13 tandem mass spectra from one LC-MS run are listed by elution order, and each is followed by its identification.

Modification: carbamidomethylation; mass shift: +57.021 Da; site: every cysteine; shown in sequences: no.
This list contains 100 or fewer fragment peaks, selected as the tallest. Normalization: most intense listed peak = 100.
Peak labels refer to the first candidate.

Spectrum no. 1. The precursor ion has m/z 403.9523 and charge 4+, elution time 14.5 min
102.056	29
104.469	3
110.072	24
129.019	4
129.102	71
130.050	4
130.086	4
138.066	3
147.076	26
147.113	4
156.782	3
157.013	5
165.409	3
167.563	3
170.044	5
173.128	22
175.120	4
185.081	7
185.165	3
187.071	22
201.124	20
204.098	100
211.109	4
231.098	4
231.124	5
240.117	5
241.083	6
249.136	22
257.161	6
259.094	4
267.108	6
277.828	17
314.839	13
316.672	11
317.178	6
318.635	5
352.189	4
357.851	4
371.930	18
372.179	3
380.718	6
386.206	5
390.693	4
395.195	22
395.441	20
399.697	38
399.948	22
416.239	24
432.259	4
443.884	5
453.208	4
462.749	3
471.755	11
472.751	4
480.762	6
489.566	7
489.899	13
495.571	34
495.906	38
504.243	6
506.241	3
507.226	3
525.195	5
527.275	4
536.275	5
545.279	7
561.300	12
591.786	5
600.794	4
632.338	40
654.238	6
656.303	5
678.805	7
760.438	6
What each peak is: 129.102 is y1-H2O; 632.338 is y5; 399.697 is p-NH3^4+; 495.906 is y12^3+ isotope; 495.571 is y12^3+; 102.056 is imm(E); 416.239 is y7^2+; 110.072 is imm(H); 399.948 is p-NH3^4+ isotope; 249.136 is b2-NH3; 371.930 is y12^4+; 277.828 is y7^3+; 561.300 is y4; 316.672 is y5^2+; 471.755 is y8-H2O^2+; 545.279 is y9^2+; 489.566 is b12^3+; 760.438 is y6; 380.718 is y6^2+; 480.762 is y8^2+; 525.195 is int(HEEE); 536.275 is y9-H2O^2+; 318.635 is b5-NH3^2+; 147.113 is y1; 130.086 is y1-NH3; 432.259 is y3; 600.794 is y10-H2O^2+; 507.226 is b4-NH3; 506.241 is b4-H2O; 372.179 is y12^4+ isotope
Suggested sequence: KHEEEEAKAEREK
Conf.: 99%

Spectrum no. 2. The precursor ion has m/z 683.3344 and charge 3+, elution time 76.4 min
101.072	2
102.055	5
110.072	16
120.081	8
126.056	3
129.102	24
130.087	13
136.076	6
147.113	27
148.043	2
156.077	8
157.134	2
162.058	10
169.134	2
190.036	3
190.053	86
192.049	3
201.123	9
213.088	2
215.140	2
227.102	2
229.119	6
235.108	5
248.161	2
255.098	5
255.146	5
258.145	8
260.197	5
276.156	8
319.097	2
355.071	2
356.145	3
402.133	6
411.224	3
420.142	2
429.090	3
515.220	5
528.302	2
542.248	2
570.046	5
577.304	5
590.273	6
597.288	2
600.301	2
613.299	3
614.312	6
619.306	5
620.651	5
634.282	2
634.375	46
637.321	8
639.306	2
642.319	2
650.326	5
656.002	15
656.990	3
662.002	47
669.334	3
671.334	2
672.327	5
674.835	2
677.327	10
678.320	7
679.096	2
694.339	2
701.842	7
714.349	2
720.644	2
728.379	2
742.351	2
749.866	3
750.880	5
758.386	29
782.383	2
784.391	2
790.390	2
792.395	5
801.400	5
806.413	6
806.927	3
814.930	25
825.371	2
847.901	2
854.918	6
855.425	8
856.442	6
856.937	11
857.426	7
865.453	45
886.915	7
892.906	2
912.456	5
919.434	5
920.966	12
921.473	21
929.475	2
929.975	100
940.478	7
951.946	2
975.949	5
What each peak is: 929.975 is y14^2+; 190.053 is b1; 662.002 is p-CH4SO^3+; 865.453 is y13^2+; 758.386 is y11^2+; 147.113 is y1; 814.930 is y12^2+; 129.102 is y1-H2O; 921.473 is y14-NH3^2+; 110.072 is imm(H); 130.087 is y1-NH3; 920.966 is y14-H2O^2+; 856.937 is y13-NH3^2+; 677.327 is p-H2O^3+; 162.058 is a1; 276.156 is y2; 637.321 is y9^2+; 258.145 is y2-H2O; 701.842 is y10^2+; 886.915 is b13^2+; 856.442 is y13-H2O^2+; 402.133 is b3-H2O; 136.076 is imm(Y); 806.413 is y12-NH3^2+; 255.098 is b2-CH4SO; 577.304 is y13^3+; 102.055 is imm(E); 515.220 is b4-H2O; 356.145 is b3-CH4SO; 749.866 is y11-NH3^2+; 319.097 is b2; 101.072 is imm(Q); 420.142 is b3; 215.140 is int(TI)
Suggested sequence: [Acetyl]-M[Oxidation]ETILEQQRRYHEEK
Conf.: 99%

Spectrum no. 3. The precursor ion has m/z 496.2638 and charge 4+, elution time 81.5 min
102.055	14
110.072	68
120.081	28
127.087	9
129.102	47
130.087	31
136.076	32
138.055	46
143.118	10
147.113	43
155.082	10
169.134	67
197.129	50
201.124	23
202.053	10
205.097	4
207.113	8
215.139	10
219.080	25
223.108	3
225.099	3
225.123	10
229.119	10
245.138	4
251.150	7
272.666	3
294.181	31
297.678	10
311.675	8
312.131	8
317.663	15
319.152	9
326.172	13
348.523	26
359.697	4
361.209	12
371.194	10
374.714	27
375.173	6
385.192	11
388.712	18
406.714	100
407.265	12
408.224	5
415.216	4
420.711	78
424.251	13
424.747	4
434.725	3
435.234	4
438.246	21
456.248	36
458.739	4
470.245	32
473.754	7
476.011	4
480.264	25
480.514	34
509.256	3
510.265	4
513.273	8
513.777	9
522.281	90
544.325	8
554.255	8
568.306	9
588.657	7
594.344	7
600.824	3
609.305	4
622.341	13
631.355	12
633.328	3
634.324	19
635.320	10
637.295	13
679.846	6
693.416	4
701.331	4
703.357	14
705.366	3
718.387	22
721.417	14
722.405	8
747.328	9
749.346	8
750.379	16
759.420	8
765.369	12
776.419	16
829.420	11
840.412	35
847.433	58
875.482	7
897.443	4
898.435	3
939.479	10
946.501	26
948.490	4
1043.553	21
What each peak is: 522.281 is y9^2+; 420.711 is b7^2+; 110.072 is imm(H); 169.134 is int(VP-CO); 847.433 is y7; 197.129 is int(VP); 129.102 is y1-H2O; 147.113 is y1; 840.412 is b7; 480.514 is p-CH4SO^4+ isotope; 470.245 is b8^2+; 130.087 is y1-NH3; 294.181 is y2; 120.081 is imm(F); 348.523 is y9^3+; 946.501 is y8; 480.264 is p-CH4SO^4+; 219.080 is b2; 201.124 is int(LS); 718.387 is y6; 1043.553 is y9; 776.419 is b7-CH4SO; 102.055 is imm(E); 703.357 is b6; 637.295 is int(PVESSH); 326.172 is int(PVE); 631.355 is y5; 407.265 is y3; 829.420 is y7-H2O; 155.082 is b2-CH4SO; 939.479 is b8; 229.119 is int(VE); 568.306 is b10^2+; 513.777 is y9-H2O^2+ isotope; 513.273 is y9-H2O^2+; 544.325 is y4; 312.131 is int(SSH); 251.150 is int(HL); 588.657 is y15^3+; 473.754 is y8^2+; 875.482 is b8-CH4SO; 359.697 is y6^2+; 415.216 is y7-H2O^2+; 509.256 is int(SRQH); 272.666 is y4^2+; 225.099 is int(SH)
Suggested sequence: AM[Oxidation]LSRQHVPVESSHLFK
Conf.: 99%

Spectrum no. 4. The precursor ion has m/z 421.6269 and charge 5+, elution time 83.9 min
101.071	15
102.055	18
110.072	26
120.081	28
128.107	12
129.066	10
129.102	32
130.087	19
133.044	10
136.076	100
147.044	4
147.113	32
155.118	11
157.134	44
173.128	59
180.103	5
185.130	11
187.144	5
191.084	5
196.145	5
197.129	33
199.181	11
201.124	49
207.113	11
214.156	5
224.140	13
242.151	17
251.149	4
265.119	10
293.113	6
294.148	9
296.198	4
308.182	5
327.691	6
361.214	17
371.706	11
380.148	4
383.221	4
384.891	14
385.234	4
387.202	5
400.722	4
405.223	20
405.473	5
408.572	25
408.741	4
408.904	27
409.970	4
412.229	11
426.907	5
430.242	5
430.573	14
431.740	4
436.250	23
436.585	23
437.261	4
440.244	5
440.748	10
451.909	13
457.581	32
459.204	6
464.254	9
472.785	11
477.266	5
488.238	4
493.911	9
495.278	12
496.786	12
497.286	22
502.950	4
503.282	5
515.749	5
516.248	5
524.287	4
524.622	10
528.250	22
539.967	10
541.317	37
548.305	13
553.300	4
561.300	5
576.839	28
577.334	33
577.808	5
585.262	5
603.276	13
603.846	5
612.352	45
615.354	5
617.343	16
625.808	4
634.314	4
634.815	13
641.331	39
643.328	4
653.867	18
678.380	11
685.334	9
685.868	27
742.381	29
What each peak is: 136.076 is imm(Y); 612.352 is y11^2+; 541.317 is y9^2+; 147.113 is y1; 129.102 is y1-H2O; 457.581 is y12^3+; 576.839 is y10^2+; 408.904 is y11^3+ isotope; 685.868 is y12^2+; 110.072 is imm(H); 408.572 is y11^3+; 130.087 is y1-NH3; 653.867 is y12-CH4SO^2+; 102.055 is imm(E); 242.151 is b2; 361.214 is y9^3+; 101.071 is a1; 384.891 is y10^3+; 603.276 is b5-H2O; 224.140 is b2-H2O; 495.278 is y13^3+; 472.785 is y8^2+; 516.248 is b4-H2O; 214.156 is a2; 603.846 is y11-NH3^2+; 387.202 is b3-H2O; 524.287 is y14^3+; 385.234 is y6-NH3^2+; 380.148 is int(YES); 437.261 is y7^2+
Suggested sequence: QLYESLM[Oxidation]AAHASRDRVIK
Conf.: 99%

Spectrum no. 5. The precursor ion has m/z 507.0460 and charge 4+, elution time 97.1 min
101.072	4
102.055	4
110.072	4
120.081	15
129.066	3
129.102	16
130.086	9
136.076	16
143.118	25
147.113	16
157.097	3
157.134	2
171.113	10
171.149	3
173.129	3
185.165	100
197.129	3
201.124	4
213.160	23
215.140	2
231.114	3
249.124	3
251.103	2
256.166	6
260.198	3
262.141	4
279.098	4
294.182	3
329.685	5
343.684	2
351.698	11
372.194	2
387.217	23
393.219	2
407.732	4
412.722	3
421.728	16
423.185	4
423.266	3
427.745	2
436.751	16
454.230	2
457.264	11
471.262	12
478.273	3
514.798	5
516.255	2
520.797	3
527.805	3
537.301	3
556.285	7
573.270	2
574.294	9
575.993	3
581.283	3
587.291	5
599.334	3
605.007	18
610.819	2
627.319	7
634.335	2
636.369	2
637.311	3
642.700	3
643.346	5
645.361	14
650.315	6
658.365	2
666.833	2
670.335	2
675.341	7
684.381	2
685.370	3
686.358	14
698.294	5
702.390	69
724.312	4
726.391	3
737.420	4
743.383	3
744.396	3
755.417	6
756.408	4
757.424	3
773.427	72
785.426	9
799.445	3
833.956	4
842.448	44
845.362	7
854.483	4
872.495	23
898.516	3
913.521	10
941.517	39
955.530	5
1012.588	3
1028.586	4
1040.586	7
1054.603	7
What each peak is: 185.165 is a2; 773.427 is y8; 702.390 is y7; 143.118 is int(AV-CO); 213.160 is b2; 872.495 is y9; 605.007 is y19^3+; 129.102 is y1-H2O; 147.113 is y1; 436.751 is y9^2+; 351.698 is y7^2+; 171.113 is int(AV); 130.086 is y1-NH3; 1054.603 is b11; 256.166 is int(VVG); 755.417 is y8-H2O; 514.798 is y11^2+; 1028.586 is y11; 854.483 is y9-H2O; 756.408 is y8-NH3; 201.124 is int(IS); 101.072 is int(AG-CO); 262.141 is y2; 157.097 is int(VG); 799.445 is b8; 575.993 is y18^3+; 173.129 is int(IS-CO); 685.370 is y7-NH3; 898.516 is b9; 527.805 is b11^2+; 642.700 is y20^3+; 129.066 is int(AG); 684.381 is y7-H2O; 427.745 is y9-H2O^2+
Suggested sequence: VISSANRAVVGVVAGGGRIDK
Conf.: 99%

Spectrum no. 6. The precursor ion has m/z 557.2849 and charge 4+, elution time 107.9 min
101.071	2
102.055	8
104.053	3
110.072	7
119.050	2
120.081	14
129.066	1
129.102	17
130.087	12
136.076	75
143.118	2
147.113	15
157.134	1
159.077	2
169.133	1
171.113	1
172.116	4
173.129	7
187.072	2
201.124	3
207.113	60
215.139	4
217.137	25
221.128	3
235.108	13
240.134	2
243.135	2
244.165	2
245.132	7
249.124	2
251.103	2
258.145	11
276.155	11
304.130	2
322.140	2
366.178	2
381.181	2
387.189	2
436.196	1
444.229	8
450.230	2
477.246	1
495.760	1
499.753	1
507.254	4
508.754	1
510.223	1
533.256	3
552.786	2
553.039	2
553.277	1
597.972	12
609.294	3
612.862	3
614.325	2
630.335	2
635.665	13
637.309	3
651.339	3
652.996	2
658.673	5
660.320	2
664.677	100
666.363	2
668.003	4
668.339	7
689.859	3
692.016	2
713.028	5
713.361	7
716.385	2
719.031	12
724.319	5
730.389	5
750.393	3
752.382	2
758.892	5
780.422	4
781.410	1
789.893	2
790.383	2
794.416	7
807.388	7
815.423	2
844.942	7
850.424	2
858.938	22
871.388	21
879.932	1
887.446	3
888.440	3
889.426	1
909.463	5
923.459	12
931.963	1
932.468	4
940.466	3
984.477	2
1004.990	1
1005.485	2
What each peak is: 664.677 is y19^3+; 136.076 is imm(Y); 207.113 is a2; 858.938 is y16-H2O^2+; 129.102 is y1-H2O; 147.113 is y1; 235.108 is b2; 635.665 is y18^3+; 130.087 is y1-NH3; 719.031 is y20^3+; 597.972 is y17^3+; 276.155 is y2; 258.145 is y2-H2O; 102.055 is imm(E); 173.129 is int(SL-CO); 533.256 is y5; 201.124 is int(SL); 887.446 is y17-H2O^2+; 322.140 is b3; 101.071 is int(GA-CO); 553.039 is p-H2O^4+ isotope; 387.189 is y3-H2O; 143.118 is int(LG-CO); 304.130 is b3-H2O; 251.103 is int(YS); 789.893 is y15^2+; 630.335 is b6-H2O; 552.786 is p-H2O^4+; 159.077 is int(GE-CO); 187.072 is int(GE); 889.426 is y9; 129.066 is int(GA); 171.113 is int(LG)
Suggested sequence: AYSLGRAEYGRLGLGEGAEEK
Conf.: 99%

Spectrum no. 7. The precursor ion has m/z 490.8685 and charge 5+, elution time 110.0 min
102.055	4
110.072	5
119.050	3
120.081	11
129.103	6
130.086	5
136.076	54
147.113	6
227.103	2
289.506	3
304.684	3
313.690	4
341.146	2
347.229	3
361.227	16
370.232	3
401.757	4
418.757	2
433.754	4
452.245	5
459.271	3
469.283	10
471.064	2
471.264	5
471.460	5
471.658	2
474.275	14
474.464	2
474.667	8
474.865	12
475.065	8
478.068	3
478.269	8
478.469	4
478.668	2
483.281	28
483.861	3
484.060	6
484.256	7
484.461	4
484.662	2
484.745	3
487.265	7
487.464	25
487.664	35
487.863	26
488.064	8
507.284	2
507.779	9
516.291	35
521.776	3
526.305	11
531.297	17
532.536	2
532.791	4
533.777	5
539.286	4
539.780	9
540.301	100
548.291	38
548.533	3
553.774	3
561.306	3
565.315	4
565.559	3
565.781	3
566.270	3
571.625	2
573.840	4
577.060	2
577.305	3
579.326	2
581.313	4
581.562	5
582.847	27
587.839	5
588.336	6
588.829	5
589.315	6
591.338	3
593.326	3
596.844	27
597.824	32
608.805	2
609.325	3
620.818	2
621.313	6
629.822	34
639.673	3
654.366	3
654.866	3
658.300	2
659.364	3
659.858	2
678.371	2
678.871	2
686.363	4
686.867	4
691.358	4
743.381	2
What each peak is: 540.301 is b9^2+; 136.076 is imm(Y); 548.291 is y8^2+; 516.291 is y8-CH4SO^2+; 487.664 is p-NH3^5+ isotope; 629.822 is y9^2+; 597.824 is y9-CH4SO^2+; 483.281 is b8^2+; 596.844 is b10^2+; 487.863 is p-NH3^5+ 2nd isotope; 487.464 is p-NH3^5+; 531.297 is b9-H2O^2+; 361.227 is b6-H2O^2+; 474.275 is b8-H2O^2+; 120.081 is imm(F); 539.780 is y8-NH3^2+; 488.064 is p-NH3^5+ 3rd isotope; 478.269 is p-CH4SO^5+ isotope; 487.265 is p-H2O^5+; 588.336 is b10-NH3^2+; 129.103 is y1-H2O; 147.113 is y1; 621.313 is y9-NH3^2+; 130.086 is y1-NH3; 587.839 is b10-H2O^2+; 401.757 is y6-CH4SO^2+; 686.867 is y10^2+ isotope; 102.055 is a1; 433.754 is y6^2+; 313.690 is b5^2+; 478.469 is p-CH4SO^5+ 2nd isotope; 686.363 is y10^2+; 539.286 is y8-H2O^2+; 478.068 is p-CH4SO^5+; 654.866 is y10-CH4SO^2+ isotope; 304.684 is b5-H2O^2+; 654.366 is y10-CH4SO^2+; 289.506 is y6^3+; 370.232 is b6^2+; 620.818 is y9-H2O^2+; 341.146 is int(PEN); 743.381 is y11^2+; 678.871 is b11^2+ isotope; 478.668 is p-CH4SO^5+ 3rd isotope; 418.757 is b7^2+; 227.103 is int(PE); 678.371 is b11^2+
Suggested sequence: EAIRRLPENLYNDRM[Oxidation]FRIK
Conf.: 99%

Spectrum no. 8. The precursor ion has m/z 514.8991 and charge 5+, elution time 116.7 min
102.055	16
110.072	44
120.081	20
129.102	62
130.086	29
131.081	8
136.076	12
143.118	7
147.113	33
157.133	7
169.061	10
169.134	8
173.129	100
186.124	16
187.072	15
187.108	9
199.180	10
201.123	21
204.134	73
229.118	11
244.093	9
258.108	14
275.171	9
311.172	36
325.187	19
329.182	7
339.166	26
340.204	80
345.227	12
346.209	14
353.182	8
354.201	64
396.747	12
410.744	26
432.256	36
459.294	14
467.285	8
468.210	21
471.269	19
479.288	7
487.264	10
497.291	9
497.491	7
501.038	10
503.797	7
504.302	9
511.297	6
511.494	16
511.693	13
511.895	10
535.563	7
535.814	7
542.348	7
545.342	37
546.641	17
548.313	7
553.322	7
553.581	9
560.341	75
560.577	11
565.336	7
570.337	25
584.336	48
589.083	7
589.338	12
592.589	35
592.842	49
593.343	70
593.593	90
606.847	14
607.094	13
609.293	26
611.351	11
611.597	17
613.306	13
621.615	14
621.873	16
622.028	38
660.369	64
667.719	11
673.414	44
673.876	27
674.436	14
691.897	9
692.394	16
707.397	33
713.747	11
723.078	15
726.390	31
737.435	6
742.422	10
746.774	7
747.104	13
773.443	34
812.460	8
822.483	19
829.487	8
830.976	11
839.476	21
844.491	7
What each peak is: 173.129 is a2; 204.134 is y2; 354.201 is b6^2+; 129.102 is y1-H2O; 584.336 is y16^3+; 110.072 is imm(H); 622.028 is y17^3+; 707.397 is b6; 147.113 is y1; 130.086 is y1-NH3; 410.744 is b7^2+; 570.337 is b5; 201.123 is b2; 471.269 is b4; 546.641 is y15^3+; 102.055 is imm(E); 511.494 is p-NH3^5+; 186.124 is y2-H2O; 747.104 is b20^3+ isotope; 511.693 is p-NH3^5+ isotope; 713.747 is b19^3+; 667.719 is y18^3+; 511.895 is p-NH3^5+ 2nd isotope; 504.302 is y9-H2O^2+; 187.108 is y2-NH3; 467.285 is b8^2+; 829.487 is y7; 812.460 is y7-NH3; 746.774 is b20^3+; 548.313 is b15^3+; 565.336 is b10-NH3^2+; 497.491 is y22^5+; 511.297 is p-H2O^5+
Suggested sequence: SLNRVHLLGRVGQDPVLRQVEGK
Conf.: 99%

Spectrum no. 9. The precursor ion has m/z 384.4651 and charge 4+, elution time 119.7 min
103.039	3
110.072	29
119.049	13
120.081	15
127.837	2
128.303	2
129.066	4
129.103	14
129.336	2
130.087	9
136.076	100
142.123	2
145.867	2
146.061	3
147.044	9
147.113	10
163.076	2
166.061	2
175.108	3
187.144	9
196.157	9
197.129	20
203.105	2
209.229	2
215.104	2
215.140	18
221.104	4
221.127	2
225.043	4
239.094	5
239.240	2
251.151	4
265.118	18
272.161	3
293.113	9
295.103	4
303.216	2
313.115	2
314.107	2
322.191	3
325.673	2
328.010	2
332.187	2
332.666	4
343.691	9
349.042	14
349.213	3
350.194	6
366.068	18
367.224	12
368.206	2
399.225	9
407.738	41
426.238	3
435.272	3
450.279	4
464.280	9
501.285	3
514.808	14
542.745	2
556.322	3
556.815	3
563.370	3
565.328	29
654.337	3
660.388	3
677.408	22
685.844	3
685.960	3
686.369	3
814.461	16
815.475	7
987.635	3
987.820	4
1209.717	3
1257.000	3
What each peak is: 136.076 is imm(Y); 407.738 is y6^2+; 110.072 is imm(H); 565.328 is y9^2+; 677.408 is y5; 197.129 is int(IT-H2O); 215.140 is int(IT); 265.118 is a2; 814.461 is y6; 120.081 is imm(F); 129.103 is y1-H2O; 514.808 is y8^2+; 147.113 is y1; 464.280 is y7^2+; 130.087 is y1-NH3; 293.113 is b2; 399.225 is y6-NH3^2+; 187.144 is int(IT-CO); 251.151 is int(IH); 450.279 is y3; 175.108 is int(TT-CO); 563.370 is y4; 686.369 is b11-NH3^2+; 272.161 is y6^3+; 660.388 is y5-NH3; 556.815 is y9-NH3^2+; 556.322 is y9-H2O^2+; 203.105 is int(TT); 303.216 is y2
Suggested sequence: YEITTIHNLFRK
Conf.: 99%

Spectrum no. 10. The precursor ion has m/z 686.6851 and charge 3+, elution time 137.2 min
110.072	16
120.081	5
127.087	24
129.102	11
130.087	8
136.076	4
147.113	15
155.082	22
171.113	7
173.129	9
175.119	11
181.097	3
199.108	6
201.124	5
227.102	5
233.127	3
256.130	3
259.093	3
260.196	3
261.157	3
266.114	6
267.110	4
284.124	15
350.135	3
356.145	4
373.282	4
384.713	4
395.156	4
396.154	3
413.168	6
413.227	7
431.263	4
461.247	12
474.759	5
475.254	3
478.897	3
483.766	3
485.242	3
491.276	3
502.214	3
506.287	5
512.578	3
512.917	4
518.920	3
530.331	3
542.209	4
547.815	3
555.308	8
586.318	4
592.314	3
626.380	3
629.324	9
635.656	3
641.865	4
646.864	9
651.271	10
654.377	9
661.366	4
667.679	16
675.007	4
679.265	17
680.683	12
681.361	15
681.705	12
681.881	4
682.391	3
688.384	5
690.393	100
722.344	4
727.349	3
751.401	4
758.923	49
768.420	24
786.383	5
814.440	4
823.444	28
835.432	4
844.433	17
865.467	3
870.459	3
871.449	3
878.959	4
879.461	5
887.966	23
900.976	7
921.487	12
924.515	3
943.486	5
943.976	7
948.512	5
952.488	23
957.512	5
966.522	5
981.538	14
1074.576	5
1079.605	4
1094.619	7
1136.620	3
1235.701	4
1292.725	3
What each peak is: 690.393 is y11^2+; 758.923 is y12^2+; 823.444 is y13^2+; 127.087 is a2; 887.966 is y14^2+; 952.488 is y15^2+; 155.082 is b2; 679.265 is b6; 667.679 is y16^3+; 110.072 is imm(H); 284.124 is b3; 680.683 is p-H2O^3+; 175.119 is y1; 651.271 is a6; 173.129 is int(VT-CO); 943.976 is y15-NH3^2+; 266.114 is b3-H2O; 413.168 is b4; 199.108 is int(PE-CO); 201.124 is int(VT); 943.486 is y15-H2O^2+; 227.102 is int(PE); 120.081 is imm(F); 879.461 is y14-NH3^2+; 395.156 is b4-H2O; 542.209 is b5; 641.865 is y10^2+; 356.145 is int(PEE); 136.076 is imm(Y); 267.110 is int(EH); 681.881 is y11-NH3^2+; 814.440 is y13-H2O^2+; 878.959 is y14-H2O^2+; 1079.605 is y8-NH3; 865.467 is y6-NH3; 256.130 is a3; 259.093 is int(EE); 396.154 is int(EEH); 592.314 is y14^3+
Suggested sequence: GPEEEHPSVTLFRQYLR
Conf.: 90%
Apparently also in the isolation window: VRAPMVNPTLGVHEADLLK [z=3] - 147.113 is y1; 260.196 is y2; 373.282 is y3; 555.308 is b5; 654.377 is b6; 688.384 is y6; 768.420 is b7; 924.515 is y8; 966.522 is b9; 981.538 is y9; 1094.619 is y10; 1136.620 is b11; 1235.701 is b12; 1292.725 is y12

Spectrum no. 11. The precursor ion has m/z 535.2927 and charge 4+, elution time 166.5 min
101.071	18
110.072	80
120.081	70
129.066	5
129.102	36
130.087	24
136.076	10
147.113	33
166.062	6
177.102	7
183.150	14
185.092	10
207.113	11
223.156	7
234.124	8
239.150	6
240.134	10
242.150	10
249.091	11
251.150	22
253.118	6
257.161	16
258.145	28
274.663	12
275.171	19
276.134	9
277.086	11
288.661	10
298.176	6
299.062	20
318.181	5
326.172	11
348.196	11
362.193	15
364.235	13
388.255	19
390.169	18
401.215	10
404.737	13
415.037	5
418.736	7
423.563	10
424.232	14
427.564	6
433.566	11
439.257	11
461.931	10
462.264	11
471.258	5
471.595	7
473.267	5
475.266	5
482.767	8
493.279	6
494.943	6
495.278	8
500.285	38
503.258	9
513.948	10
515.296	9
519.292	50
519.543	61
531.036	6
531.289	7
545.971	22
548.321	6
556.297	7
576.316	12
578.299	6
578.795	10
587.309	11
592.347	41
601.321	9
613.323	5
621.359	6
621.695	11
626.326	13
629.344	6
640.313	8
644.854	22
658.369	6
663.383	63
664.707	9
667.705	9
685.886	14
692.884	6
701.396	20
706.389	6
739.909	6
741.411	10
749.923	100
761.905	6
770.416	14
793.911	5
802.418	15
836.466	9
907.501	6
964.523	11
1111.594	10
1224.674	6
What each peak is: 749.923 is y14^2+; 110.072 is imm(H); 120.081 is imm(F); 663.383 is y6; 519.543 is p-CH4SO^4+ isotope; 519.292 is p-CH4SO^4+; 592.347 is y5; 500.285 is y14^3+; 129.102 is y1-H2O; 147.113 is y1; 258.145 is y2-NH3; 130.087 is y1-NH3; 545.971 is y15^3+; 251.150 is int(LH); 644.854 is y12^2+; 701.396 is y13^2+; 388.255 is y3; 275.171 is y2; 101.071 is imm(Q); 390.169 is b3; 257.161 is y2-H2O; 802.418 is b15^2+; 364.235 is int(LLH); 626.326 is int(PLGRDS); 576.316 is b5-CH4SO; 439.257 is b4-CH4SO; 621.695 is y17^3+ isotope; 249.091 is a2; 326.172 is b3-CH4SO; 277.086 is b2; 242.150 is int(LQ); 185.092 is int(SP); 741.411 is y14-NH3^2+; 276.134 is int(AGF); 503.258 is b4; 640.313 is b5; 531.289 is p-NH3^4+ isotope; 223.156 is int(LH-CO); 298.176 is int(SPI); 493.279 is int(ELLH); 621.359 is y17^3+; 692.884 is y13-NH3^2+; 531.036 is p-NH3^4+; 318.181 is int(GFL); 793.911 is b15-NH3^2+; 129.066 is int(AG)
Suggested sequence: M[Oxidation]ELLHPLGRDSPIAGFLQK
Conf.: 99%

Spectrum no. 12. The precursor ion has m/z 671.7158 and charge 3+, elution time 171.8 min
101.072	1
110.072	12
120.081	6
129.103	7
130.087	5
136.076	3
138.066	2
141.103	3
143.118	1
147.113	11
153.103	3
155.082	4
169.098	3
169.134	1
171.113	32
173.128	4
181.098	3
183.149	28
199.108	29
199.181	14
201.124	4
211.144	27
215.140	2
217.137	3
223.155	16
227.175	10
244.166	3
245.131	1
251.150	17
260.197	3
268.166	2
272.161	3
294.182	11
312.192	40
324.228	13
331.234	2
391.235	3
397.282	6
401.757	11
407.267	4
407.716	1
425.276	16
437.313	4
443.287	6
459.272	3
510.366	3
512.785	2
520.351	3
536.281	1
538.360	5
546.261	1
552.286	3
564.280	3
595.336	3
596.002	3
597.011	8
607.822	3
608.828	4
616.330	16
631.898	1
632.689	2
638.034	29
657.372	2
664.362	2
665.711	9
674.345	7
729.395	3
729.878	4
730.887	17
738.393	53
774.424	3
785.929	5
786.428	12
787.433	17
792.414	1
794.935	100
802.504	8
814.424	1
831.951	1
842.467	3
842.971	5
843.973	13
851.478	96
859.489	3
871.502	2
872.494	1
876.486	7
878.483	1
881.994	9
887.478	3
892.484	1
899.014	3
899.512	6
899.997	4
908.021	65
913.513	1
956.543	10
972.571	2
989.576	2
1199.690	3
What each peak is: 794.935 is y13^2+; 851.478 is y14^2+; 908.021 is y15^2+; 738.393 is y12^2+; 312.192 is b3; 171.113 is a2; 638.034 is y16^3+; 199.108 is b2; 183.149 is int(PL-CO); 211.144 is int(PL); 425.276 is b4; 616.330 is y10^2+; 199.181 is int(LL-CO); 324.228 is int(PLL); 786.428 is y13-NH3^2+; 294.182 is y2; 401.757 is y6^2+; 147.113 is y1; 227.175 is int(LL); 956.543 is y16^2+; 665.711 is p-H2O^3+; 802.504 is y6; 129.103 is y1-H2O; 397.282 is a4; 120.081 is imm(F); 130.087 is y1-NH3; 842.971 is y14-NH3^2+; 538.360 is b5; 785.929 is y13-H2O^2+; 729.878 is y12-NH3^2+; 437.313 is int(PLLL); 407.267 is b4-H2O; 520.351 is b5-H2O; 217.137 is int(LM-CO); 391.235 is y3; 181.098 is b2-H2O; 729.395 is y12-H2O^2+; 842.467 is y14-H2O^2+; 899.014 is y15-H2O^2+; 510.366 is a5; 607.822 is y10-NH3^2+; 459.272 is y7^2+; 664.362 is y11-NH3^2+; 101.072 is imm(Q); 245.131 is int(LM)
Suggested sequence: TPLLLMLGQEDRRVPFK
Conf.: 99%

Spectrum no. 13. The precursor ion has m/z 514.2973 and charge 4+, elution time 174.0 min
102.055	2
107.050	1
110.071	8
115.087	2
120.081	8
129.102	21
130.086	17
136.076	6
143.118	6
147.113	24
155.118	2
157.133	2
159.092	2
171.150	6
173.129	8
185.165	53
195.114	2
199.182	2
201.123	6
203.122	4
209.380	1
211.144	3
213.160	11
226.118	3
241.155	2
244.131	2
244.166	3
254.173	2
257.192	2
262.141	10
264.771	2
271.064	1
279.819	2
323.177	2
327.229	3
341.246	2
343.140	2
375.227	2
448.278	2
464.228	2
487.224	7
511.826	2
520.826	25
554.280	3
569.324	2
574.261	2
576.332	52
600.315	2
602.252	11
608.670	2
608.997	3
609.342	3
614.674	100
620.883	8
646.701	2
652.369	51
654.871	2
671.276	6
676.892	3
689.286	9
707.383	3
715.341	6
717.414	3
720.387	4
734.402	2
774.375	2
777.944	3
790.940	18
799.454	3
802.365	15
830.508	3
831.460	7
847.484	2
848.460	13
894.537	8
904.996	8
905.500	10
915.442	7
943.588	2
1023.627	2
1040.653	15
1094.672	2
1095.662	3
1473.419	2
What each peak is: 614.674 is y17^3+; 185.165 is a2; 576.332 is y16^3+; 652.369 is y18^3+; 520.826 is y9^2+; 147.113 is y1; 129.102 is y1-H2O; 790.940 is b15^2+; 130.086 is y1-NH3; 1040.653 is y9; 213.160 is b2; 262.141 is y2; 620.883 is y11^2+; 173.129 is int(SL-CO); 201.123 is int(SL); 211.144 is int(LP); 830.508 is y7; 943.588 is y8; 1023.627 is y9-NH3; 375.227 is y3; 511.826 is y9-H2O^2+; 244.131 is y2-H2O
Suggested sequence: VLDARGSN[Deamidated]SLPLLRSVLDK
Conf.: 98%

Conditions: Sample organism: Homo sapiens. Sample details: method: Q Exactive, LC-MS/MS. Peptides were generated by digestion with trypsin. Fragmentation type: HCD.